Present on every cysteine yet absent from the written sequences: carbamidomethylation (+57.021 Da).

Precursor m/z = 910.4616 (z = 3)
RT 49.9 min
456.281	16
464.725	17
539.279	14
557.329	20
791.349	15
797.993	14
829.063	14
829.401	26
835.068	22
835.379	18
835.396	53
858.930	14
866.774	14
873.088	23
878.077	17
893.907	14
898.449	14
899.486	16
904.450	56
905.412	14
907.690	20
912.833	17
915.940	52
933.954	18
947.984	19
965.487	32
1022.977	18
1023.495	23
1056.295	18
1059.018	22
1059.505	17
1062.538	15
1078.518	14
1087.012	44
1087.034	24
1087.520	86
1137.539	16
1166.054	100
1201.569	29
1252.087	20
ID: ILTAGTGADVPSTDEELEDLEEIRR
ID confidence: 90%
Modifications: none
Formula: C114H189N31O46
Calculated mass: 2728.3403 Da
Intensity explained: 59%
Cleavages seen: 8 of 24
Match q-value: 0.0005
Protein's organism: Candidatus Lokiarchaeum
Neutral mass: 2728.363 Da
Residues whose order the peaks leave open: G7-A8, P11-R25
Matched peaks:
456.281	16 b5
464.725	17 none
539.279	14 none
557.329	20 b6
791.349	15 none
797.993	14 none
829.063	14 none
829.401	26 none
835.068	22 y23^3
835.379	18 none
835.396	53 y23^3 iso1
858.930	14 none
866.774	14 none
873.088	23 none
878.077	17 none
893.907	14 none
898.449	14 none
899.486	16 b10
904.450	56 prec-18^3
905.412	14 none
907.690	20 none
912.833	17 none
915.940	52 y15^2
933.954	18 none
947.984	19 none
965.487	32 y16^2
1022.977	18 y17^2
1023.495	23 none
1056.295	18 none
1059.018	22 none
1059.505	17 none
1062.538	15 none
1078.518	14 y19-17^2
1087.012	44 y19^2
1087.034	24 none
1087.520	86 y19^2 iso1
1137.539	16 y20^2
1166.054	100 y21^2
1201.569	29 y22^2
1252.087	20 y23^2

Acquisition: The sample comes from Candidatus Lokiarchaeum ossiferum. Recorded for this sample: material: formaldehyde-crosslinked cell lysate; treatment: anti-Lokiactin antibody pull-down; extract: immunoprecipitation, on-bead digest. The digest was prepared with trypsin. The data come from timsTOF HT.